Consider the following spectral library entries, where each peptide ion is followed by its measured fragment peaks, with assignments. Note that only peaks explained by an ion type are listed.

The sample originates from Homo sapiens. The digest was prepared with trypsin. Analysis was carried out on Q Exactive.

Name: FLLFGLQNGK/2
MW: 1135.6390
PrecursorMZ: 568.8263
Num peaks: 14
120.0807 107 imm. F
233.1648 299 a2
261.1598 250 b2
299.1711 19 internal GLQ
318.1786 163 y3
374.2452 34 b3
428.2242 66 y4-18
429.2098 118 y4-17
446.2369 102 y4
559.3203 58 y5
616.3399 517 y6
746.3792 126 y7-17
763.4094 940 y7
876.4902 999 y8
Confidence: 99%

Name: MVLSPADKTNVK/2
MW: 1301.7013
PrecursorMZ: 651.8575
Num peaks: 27
129.1024 14 y1-18
201.1236 17 internal LS
203.1214 135 a2
231.1163 121 b2
284.1224 16 internal PAD
344.2002 43 b3
412.2190 42 internal PADK
431.2353 18 b4
436.7456 217 y8(2+)
443.2610 15 y4-18
461.2720 56 y4
471.2561 19 y9-18(2+)
480.2624 121 y9(2+)
513.2646 22 internal PADKT
536.8040 40 y10(2+)
586.3428 13 y11(2+)
589.3674 102 y5
627.3093 47 internal PADKTN
704.3941 103 y6
775.4306 123 y7
854.4667 79 y8-18
872.4835 999 y8
941.5029 58 y9-18
959.5164 610 y9
1054.5870 67 y10-18
1072.5990 615 y10
1171.6741 57 y11
Confidence: 99%